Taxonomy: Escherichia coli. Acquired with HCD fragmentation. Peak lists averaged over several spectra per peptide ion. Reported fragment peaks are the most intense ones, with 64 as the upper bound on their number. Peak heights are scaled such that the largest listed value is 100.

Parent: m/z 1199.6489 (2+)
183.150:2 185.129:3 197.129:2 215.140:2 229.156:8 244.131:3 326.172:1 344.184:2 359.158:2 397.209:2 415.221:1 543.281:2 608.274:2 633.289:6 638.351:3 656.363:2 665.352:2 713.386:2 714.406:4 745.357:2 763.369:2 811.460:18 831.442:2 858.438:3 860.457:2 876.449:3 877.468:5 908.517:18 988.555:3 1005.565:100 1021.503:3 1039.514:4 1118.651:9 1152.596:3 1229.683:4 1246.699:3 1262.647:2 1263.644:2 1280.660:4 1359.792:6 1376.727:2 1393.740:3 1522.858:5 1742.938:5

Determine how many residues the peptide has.
21 amino acid residues.

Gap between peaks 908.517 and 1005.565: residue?
The separation is 97.048, consistent with proline (P) at residue mass 97.053.

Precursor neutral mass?
2397.283 Da; that is (m/z − 1.00728) times 2.

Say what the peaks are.
714.406 -> y6, 811.460 -> y7, 908.517 -> y8, 1005.565 -> y9, 1118.651 -> y10, 1246.699 -> y11, 1359.792 -> y12, 1522.858 -> y13, 1742.938 -> y15, 185.129 -> b2, 656.363 -> b6, 713.386 -> b7, 876.449 -> b8, 1039.514 -> b9, 1152.596 -> b10, 1280.660 -> b11, 1393.740 -> b12, 1229.683 -> y11-NH3, 638.351 -> b6-H2O, 858.438 -> b8-H2O, 1021.503 -> b9-H2O, 1262.647 -> b11-H2O, 1376.727 -> b12-NH3, 197.129 -> internal LT-H2O, 215.140 -> internal LT, 326.172 -> internal LTE-H2O, 344.184 -> internal LTE, 359.158 -> internal TEQ, 415.221 -> internal ALTE, 633.289 -> internal PPPPED, 665.352 -> internal PPEDLL, 1263.644 -> b11-H2O iso1

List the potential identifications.
LALTEQGYYLQLPPPPEDLLK (99%)